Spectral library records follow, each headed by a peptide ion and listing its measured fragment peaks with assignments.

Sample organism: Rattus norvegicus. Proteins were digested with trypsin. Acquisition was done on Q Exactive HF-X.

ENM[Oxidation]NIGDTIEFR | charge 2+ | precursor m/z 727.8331
208.070	3	?
214.340	4	?
219.150	2	?
226.080	5	b(2)-H2O
230.110	2	?
237.120	4	?
244.090	6	b(2)
253.090	4	?
262.090	10	?
281.120	3	?
309.120	4	?
322.190	24	y(2)
326.150	2	?
355.110	2	?
361.110	2	?
373.120	16	b(3)-H2O
374.110	3	?
375.170	5	internal-M[Oxidation]NI
376.130	2	internal-NM[Oxidation]N
378.140	2	?
391.130	4	b(3)
399.200	2	?
406.140	8	?
407.110	2	?
423.160	3	?
424.150	2	?
425.110	7	?
434.210	2	y(3)-NH3
442.140	13	?
451.230	12	y(3)
459.160	6	?
470.130	8	?
471.120	4	?
474.200	4	?
487.160	10	b(4)-H2O
488.140	6	b(4)-NH3
491.230	3	?
505.170	3	b(4)
508.250	2	?
509.240	2	?
536.250	4	?
537.230	2	?
538.200	3	?
555.220	5	?
564.310	5	y(4)
572.250	2	?
573.240	3	?
600.240	8	b(5)-H2O
618.250	2	b(5)
665.360	31	y(5)
762.370	2	y(6)-H2O
780.390	10	y(6)
819.400	6	y(7)-H2O
820.390	4	y(7)-NH3
837.410	100	y(7)
847.390	3	?
950.490	16	y(8)
960.470	2	?
1030.500	2	?
1047.510	5	y(9)-NH3
1064.540	16	y(9)
1065.530	8	?
1147.570	3	y(10)-CH4SO
1272.580	2	?
Reliability: near certain

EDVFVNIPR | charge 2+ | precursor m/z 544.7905
200.140	4	?
201.120	4	?
212.140	2	?
213.860	10	?
214.120	7	?
215.140	2	?
217.080	17	a(2)
219.150	22	?
227.070	29	b(2)-H2O
227.170	2	?
229.120	5	?
245.080	60	b(2)
246.080	2	?
247.140	13	?
255.140	35	y(2)-NH3
256.150	3	?
272.170	47	y(2)
273.170	3	?
280.130	6	?
284.200	2	?
298.140	17	?
316.150	2	a(3)
326.130	13	b(3)-H2O
327.200	2	internal-VNI
331.170	5	?
331.670	7	?
340.170	2	?
344.140	19	b(3)
345.150	2	?
345.670	2	?
355.120	4	?
356.130	3	?
361.190	13	?
362.170	2	internal-DVF
385.250	13	y(3)
427.200	2	?
445.210	6	?
446.280	4	?
473.200	8	b(4)-H2O
474.270	3	internal-FVNI
482.270	11	y(4)-NH3
491.220	3	b(4)
493.200	3	?
499.300	85	y(4)
510.260	6	?
548.320	3	?
584.550	2	?
598.370	87	y(5)
609.340	3	?
619.360	2	?
620.360	3	?
690.330	2	?
728.420	2	y(6)-NH3
745.430	100	y(6)
804.420	3	?
827.480	2	y(7)-NH3
844.500	20	y(7)
959.520	5	y(8)
Reliability: near certain

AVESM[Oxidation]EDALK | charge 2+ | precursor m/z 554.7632
201.120	15	?
229.120	12	?
235.080	8	?
235.120	6	?
252.110	6	?
260.200	25	y(2)
264.100	5	?
277.090	6	?
300.150	10	b(3)
316.110	9	internal-EDA
328.090	25	?
329.670	10	y(6)-CH4SO++
331.230	42	y(3)
332.240	6	?
343.660	4	?
346.100	16	?
352.670	5	y(6)-H2O++
361.670	5	y(6)++
364.120	9	?
392.110	8	internal-M[Oxidation]ED
396.180	3	y(7)-H2O++
405.190	5	y(7)++
410.700	9	?
419.700	12	?
428.700	24	?
446.260	34	y(4)
447.270	5	?
451.700	4	?
463.150	6	internal-M[Oxidation]EDA
468.170	6	?
475.150	9	?
479.140	7	internal-SM[Oxidation]ED
486.180	6	?
494.230	6	?
501.230	4	?
519.240	4	y(9)++
526.180	10	?
532.170	7	?
550.180	10	?
557.290	11	y(5)-H2O
572.170	9	?
575.300	33	y(5)
590.170	22	?
597.210	12	?
599.260	4	?
615.220	10	?
617.310	4	?
643.200	4	?
658.340	11	y(6)-CH4SO
661.220	16	?
679.220	8	?
700.330	4	?
710.300	4	?
722.340	16	y(6)
727.400	4	?
728.310	7	?
745.370	58	y(7)-CH4SO
788.390	5	?
791.370	5	y(7)-H2O
809.370	77	y(7)
856.400	37	?
874.410	100	y(8)-CH4SO
920.400	23	y(8)-H2O
938.410	86	y(8)
Reliability: near certain